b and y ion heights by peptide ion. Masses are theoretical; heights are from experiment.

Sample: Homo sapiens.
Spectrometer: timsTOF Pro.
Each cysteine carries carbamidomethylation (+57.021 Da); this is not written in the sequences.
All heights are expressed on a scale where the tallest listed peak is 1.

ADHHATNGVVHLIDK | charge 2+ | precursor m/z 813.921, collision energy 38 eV
324.130   0.877 "b3"
375.224   0.553 "y3"
461.189   0.737 "b4"
488.308   0.851 "y4"
532.226   1.000 "b5"
625.367   0.754 "y5"
724.435   0.535 "y6"
747.317   0.816 "b7"
804.338   0.737 "b8"
823.504   0.351 "y7"
880.525   0.491 "y8"
903.407   0.333 "b9"
994.568   0.623 "y9"
1002.475   0.605 "b10"
1095.616   0.500 "y10"
1139.534   0.228 "b11"
1166.653   0.324 "y11"
1303.712   0.825 "y12"
1365.702   0.658 "b13"

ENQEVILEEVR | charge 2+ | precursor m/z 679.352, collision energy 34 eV
372.151   0.542 "b3"
501.194   0.669 "b4"
532.273   0.183 "y4"
600.262   0.394 "b5"
645.357   0.331 "y5"
758.441   0.634 "y6"
857.509   0.726 "y7"
986.552   1.000 "y8"

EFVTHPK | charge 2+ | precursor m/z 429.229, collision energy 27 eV
244.166   1.000 "y2"
376.187   0.301 "b3"
381.224   0.245 "y3"
482.272   0.280 "y4"
581.341   0.747 "y5"
728.409   0.229 "y6"

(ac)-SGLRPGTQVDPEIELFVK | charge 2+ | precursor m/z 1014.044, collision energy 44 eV
506.334   0.551 "y4"
635.376   0.448 "y5"
748.460   0.962 "y6"
974.556   1.000 "y8"
1053.532   0.467 "b10"

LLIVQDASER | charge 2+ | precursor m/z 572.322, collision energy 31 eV
340.259   0.794 "b3"
577.258   1.000 "y5"
705.316   0.587 "y6"
804.385   0.711 "y7"
840.483   0.732 "b8"
917.469   0.289 "y8"

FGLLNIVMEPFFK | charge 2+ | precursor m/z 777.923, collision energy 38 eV
294.181   0.694 "y2"
318.181   0.333 "b3"
538.302   0.368 "y4"
545.308   0.583 "b5"
658.392   0.167 "b6"
667.345   0.528 "y5"
757.461   0.653 "b7"
798.385   0.292 "y6"
888.501   0.250 "b8"
897.454   1.000 "y7"
1010.538   0.181 "y8"
1017.544   0.382 "b9"
1124.581   0.410 "y9"
1237.665   0.625 "y10"

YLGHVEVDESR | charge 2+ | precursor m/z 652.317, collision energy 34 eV
262.151   1.000 "y2"
605.289   0.404 "y5"
699.346   0.500 "b6"
734.332   0.384 "y6"
833.400   0.164 "y7"
970.459   0.329 "y8"
1027.480   0.411 "y9"

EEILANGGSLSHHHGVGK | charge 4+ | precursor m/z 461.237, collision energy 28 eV
259.092   0.560 "b2"
303.203   0.601 "y3"
360.224   1.000 "y4"
497.283   0.399 "y5"
558.289   0.732 "y11²⁺"
586.800   0.673 "y12²⁺"
634.342   0.476 "y6"
670.341   0.322 "b6"
727.362   0.054 "b7"
771.401   0.327 "y7"
792.424   0.476 "y16²⁺"
858.433   0.458 "y8"
971.517   0.464 "y9"
1115.570   0.155 "y11"

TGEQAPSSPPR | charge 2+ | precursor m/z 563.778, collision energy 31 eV
272.172   0.452 "y2"
288.119   0.363 "b3"
369.224   0.416 "y3"
416.178   0.527 "b4"
487.215   0.488 "b5"
543.289   0.082 "y5"
584.267   0.235 "b6"
640.341   1.000 "y6"
711.378   0.480 "y7"
758.332   0.110 "b8"
839.437   0.295 "y8"
968.480   0.167 "y9"

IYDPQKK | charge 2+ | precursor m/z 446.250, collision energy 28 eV
275.208   0.395 "y2"
392.182   0.457 "b3"
403.266   0.512 "y3"
489.234   0.430 "b4"
500.319   1.000 "y4"
615.346   0.352 "y5"
617.293   0.277 "b5"
778.409   0.473 "y6"

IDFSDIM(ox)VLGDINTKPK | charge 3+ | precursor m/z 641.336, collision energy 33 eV
372.261   0.701 "y3"
376.187   0.641 "b3"
463.219   0.795 "b4"
542.822   0.162 "y10²⁺"
578.246   0.487 "b5"
672.881   0.496 "y12²⁺"
691.330   0.350 "b6"
838.365   0.393 "b7"
872.484   1.000 "y8"
985.568   0.632 "y9"
1084.636   0.316 "y10"